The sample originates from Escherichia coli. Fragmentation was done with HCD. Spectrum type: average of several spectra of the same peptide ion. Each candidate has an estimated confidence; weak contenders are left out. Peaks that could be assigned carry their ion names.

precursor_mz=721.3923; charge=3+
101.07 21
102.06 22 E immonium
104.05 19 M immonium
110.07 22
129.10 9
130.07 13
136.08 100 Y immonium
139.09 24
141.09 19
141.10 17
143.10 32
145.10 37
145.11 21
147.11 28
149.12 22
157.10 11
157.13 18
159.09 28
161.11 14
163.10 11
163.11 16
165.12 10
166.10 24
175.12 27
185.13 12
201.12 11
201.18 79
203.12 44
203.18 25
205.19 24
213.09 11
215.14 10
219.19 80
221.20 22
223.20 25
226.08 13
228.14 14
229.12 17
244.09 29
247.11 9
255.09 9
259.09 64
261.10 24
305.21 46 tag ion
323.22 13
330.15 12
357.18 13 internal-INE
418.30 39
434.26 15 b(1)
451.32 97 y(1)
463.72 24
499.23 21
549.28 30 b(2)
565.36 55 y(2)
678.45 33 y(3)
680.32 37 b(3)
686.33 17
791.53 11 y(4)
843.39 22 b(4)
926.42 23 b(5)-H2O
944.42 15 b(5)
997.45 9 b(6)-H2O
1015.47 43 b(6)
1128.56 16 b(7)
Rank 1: (itraq8)-EDMYTAINELINK(itraq8)
Confidence: near certain, 99%
Other contenders: none
Bonds covered: 11 of 12 | Source protein: Ribosome-associated inhibitor A (raiA, P0AD49) | Protein positions: 68-80 | Organism: Escherichia coli | Order not fixed by the main ion series: N8-E9